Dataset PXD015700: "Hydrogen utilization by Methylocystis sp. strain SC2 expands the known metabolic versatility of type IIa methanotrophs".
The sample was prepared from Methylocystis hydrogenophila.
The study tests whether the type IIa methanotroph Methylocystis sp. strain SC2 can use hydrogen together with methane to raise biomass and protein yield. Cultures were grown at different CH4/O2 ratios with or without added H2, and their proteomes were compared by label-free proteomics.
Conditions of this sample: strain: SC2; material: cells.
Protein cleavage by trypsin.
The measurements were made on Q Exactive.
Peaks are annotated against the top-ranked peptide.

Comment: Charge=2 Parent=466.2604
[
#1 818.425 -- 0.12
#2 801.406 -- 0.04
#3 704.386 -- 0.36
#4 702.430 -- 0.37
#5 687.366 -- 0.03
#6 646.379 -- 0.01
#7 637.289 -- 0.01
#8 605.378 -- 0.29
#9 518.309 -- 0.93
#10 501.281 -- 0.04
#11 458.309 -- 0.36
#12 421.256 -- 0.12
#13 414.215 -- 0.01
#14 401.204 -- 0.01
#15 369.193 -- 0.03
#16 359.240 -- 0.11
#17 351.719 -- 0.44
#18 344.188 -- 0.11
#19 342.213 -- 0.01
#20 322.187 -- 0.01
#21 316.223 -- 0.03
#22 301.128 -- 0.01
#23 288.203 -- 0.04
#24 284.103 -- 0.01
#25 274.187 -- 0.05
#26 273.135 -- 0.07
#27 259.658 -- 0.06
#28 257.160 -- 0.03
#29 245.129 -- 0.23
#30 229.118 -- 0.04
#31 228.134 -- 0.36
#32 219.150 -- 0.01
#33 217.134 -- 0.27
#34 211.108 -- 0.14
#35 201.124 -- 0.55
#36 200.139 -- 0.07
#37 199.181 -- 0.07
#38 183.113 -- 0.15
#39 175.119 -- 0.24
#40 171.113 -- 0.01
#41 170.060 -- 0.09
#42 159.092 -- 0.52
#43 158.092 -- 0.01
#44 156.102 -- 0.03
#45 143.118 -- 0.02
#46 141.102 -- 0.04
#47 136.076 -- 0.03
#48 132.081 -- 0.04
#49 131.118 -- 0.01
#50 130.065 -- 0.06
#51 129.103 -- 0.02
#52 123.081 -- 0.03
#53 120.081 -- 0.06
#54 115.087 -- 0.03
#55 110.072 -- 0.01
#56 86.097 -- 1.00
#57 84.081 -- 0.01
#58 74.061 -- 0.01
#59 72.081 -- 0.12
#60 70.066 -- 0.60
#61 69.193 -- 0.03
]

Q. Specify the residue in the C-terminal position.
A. Arginine, written R.

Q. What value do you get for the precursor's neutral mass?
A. The neutral mass is 930.506 Da, from (m/z − 1.00728) × 2.

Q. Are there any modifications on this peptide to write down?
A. No.

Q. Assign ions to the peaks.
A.
175.119 → y1
274.187 → y2
421.256 → y3
518.309 → y4
259.658 → y4++
704.386 → y5
818.425 → y6
228.134 → b2
414.215 → b3
158.092 → y1-NH3
257.160 → y2-NH3
501.281 → y4-NH3
687.366 → y5-NH3
344.188 → y5-NH3++
801.406 → y6-NH3
401.204 → y6-NH3++
211.108 → b2-NH3
200.139 → a2
217.134 → PF-CO internal
245.129 → PF internal
273.135 → NW-CO internal
301.128 → NW internal
70.066 → imm P
72.081 → imm V
86.097 → imm L/I
120.081 → imm F
159.092 → imm W

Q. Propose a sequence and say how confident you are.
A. LNWPFVR
P(correct): 99%

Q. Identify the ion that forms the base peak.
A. Peak m/z 86.097 -> imm L/I: the immonium ion of leucine or isoleucine.

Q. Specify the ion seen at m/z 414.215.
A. Ion b3 is the peak at m/z 414.215: the first 3 residues (LNW), charge 1+.

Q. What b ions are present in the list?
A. b2 and b3.